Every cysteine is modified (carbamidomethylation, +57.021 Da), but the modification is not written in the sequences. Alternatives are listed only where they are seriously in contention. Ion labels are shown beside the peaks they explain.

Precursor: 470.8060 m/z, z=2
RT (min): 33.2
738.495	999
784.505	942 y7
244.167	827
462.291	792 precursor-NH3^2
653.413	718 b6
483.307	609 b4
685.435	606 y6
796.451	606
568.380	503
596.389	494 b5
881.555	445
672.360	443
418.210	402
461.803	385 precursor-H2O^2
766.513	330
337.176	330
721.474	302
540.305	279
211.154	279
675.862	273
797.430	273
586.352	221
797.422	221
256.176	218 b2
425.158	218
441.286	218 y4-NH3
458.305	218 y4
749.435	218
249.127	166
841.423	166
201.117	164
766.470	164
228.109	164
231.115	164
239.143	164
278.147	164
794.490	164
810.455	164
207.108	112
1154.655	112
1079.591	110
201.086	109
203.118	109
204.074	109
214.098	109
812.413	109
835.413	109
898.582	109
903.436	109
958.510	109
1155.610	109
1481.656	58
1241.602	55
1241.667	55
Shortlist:
1) RVVQIGLR (prob. 95%)
Calculated mass: 939.5978 Da
Mass error: -0.4 ppm
Intensity explained: 33%
Bond coverage: 5 of 7
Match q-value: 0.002
Stretches of unproven order: V3-Q4, L7-R8

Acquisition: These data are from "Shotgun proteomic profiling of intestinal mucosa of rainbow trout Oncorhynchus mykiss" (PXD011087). Organism: Oncorhynchus mykiss. Sample details: material: posterior intestinal mucosa; treatment: Yersinia ruckeri biotype 1 (CSF007-82) bath exposure; time: 3 days post exposure; extract: FASP tryptic digest. The digesting enzyme was trypsin. MS used: TripleTOF 5600.